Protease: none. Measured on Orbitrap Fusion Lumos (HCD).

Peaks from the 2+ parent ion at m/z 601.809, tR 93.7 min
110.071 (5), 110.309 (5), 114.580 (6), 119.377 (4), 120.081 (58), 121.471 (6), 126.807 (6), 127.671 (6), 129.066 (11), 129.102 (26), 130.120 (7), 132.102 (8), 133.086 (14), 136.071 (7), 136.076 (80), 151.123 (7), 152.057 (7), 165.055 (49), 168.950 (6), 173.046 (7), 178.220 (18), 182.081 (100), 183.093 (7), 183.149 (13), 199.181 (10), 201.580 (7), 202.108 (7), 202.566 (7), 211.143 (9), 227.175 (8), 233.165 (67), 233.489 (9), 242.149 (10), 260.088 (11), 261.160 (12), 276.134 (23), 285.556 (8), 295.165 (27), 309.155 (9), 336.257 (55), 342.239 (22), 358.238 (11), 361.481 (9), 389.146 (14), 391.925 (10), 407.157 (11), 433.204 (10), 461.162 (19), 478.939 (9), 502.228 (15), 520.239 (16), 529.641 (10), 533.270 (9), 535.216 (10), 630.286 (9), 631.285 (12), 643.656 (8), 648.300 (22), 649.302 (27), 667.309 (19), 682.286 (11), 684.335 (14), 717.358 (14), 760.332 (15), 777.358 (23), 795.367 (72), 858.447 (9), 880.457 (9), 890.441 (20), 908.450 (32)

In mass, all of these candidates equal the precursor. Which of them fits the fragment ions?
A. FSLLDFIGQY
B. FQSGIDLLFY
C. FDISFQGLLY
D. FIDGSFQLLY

(D)
Looking at matched b and y ions, we get 1 for A, 4 for B, 4 for C and 8 for D.

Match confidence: very strong, 99%
Identified fragments:
120.081: immonium F
136.076: immonium Y
182.081: y1
199.181: internal LL-CO
227.175: internal LL
233.165: a2
242.149: internal QL
260.088: internal DGS
261.160: b2
276.134: internal FQ
295.165: y2
407.157: internal DGSF
433.204: b4
502.228: b5-H2O
520.239: b5
649.302: b6-H2O
667.309: b6
777.358: b7-H2O
795.367: b7
880.457: a8
890.441: b8-H2O
908.450: b8